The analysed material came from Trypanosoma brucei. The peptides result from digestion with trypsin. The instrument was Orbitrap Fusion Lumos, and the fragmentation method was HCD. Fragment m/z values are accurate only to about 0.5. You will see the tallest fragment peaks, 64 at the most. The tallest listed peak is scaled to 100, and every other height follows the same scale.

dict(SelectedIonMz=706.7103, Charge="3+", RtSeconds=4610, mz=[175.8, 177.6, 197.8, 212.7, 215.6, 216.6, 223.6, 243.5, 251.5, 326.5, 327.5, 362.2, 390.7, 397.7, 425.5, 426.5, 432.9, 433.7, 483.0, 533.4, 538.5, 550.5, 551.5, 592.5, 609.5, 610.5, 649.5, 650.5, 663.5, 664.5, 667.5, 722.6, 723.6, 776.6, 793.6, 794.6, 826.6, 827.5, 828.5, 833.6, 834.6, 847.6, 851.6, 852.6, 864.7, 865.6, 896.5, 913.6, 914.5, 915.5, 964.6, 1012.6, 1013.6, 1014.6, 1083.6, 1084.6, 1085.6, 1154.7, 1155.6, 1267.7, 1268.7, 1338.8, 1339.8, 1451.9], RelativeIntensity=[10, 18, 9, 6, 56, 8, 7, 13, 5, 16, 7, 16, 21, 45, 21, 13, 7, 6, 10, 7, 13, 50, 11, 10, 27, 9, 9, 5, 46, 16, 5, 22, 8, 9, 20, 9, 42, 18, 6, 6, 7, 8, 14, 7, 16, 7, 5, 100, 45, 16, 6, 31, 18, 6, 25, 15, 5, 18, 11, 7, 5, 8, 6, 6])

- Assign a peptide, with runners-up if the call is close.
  {"EIPNNVLALAAVSYLC[Carbamidomethyl]SQR": "99%"}

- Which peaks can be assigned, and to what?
  483.0 -> b9 2+, 550.5 -> y4, 551.5 -> y4 13C, 649.5 -> b6-H2O, 663.5 -> y5, 664.5 -> y5 13C, 667.5 -> b6, 826.6 -> y6, 827.5 -> y6 13C, 834.6 -> b8-NH3, 851.6 -> b8, 852.6 -> b8 13C, 896.5 -> y7-NH3, 913.6 -> y7, 914.5 -> y7 13C, 964.6 -> b9, 1012.6 -> y8, 1013.6 -> y8 13C, 1083.6 -> y9, 1084.6 -> y9 13C, 1154.7 -> y10, 1155.6 -> y10 13C, 1267.7 -> y11, 1268.7 -> y11 13C, 1338.8 -> y12, 1339.8 -> y12 13C, 1451.9 -> y13